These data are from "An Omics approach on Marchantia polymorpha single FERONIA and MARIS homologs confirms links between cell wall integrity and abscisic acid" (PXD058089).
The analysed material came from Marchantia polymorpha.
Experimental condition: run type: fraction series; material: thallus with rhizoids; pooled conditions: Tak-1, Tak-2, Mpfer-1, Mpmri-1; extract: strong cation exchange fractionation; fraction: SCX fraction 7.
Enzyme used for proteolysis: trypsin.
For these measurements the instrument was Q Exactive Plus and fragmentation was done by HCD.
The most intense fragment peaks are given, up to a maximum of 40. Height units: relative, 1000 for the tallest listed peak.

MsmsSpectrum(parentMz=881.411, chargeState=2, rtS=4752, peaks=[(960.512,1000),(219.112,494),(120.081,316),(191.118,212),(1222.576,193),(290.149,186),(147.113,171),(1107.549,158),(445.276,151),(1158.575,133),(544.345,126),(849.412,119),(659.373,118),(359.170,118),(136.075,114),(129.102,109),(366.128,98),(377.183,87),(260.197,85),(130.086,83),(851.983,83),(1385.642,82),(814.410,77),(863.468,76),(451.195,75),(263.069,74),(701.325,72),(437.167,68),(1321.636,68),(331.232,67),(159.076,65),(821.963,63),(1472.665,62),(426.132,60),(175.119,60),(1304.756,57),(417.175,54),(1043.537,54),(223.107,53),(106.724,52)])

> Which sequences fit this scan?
{"FAASYDM[+15.9949]PGFDVNAIK": "99%"}

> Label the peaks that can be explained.
120.081: Imm-F
129.102: y1-H2O+
130.086: y1-NH3+
136.075: Imm-Y
147.113: y1+
159.076: int. AS
191.118: a2+
219.112: b2+
260.197: y2+
263.069: int. DM[+15.9949]
290.149: b3+
331.232: y3+
359.170: b4-H2O+
366.128: int. SYD
377.183: b4+
417.175: int. PGFD
426.132: int. YDM[+15.9949]
437.167: int. ASYD
445.276: y4+
544.345: y5+
659.373: y6+
849.412: parent-CH4SO++
863.468: y8+
960.512: y9+
1107.549: y10+
1158.575: y11-CH4SO+
1222.576: y11+
1321.636: y12-CH4SO+
1385.642: y12+
1472.665: y13+

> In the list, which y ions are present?
y1, y2, y3, y4, y5, y6, y8, y9, y10, y11, y12 and y13.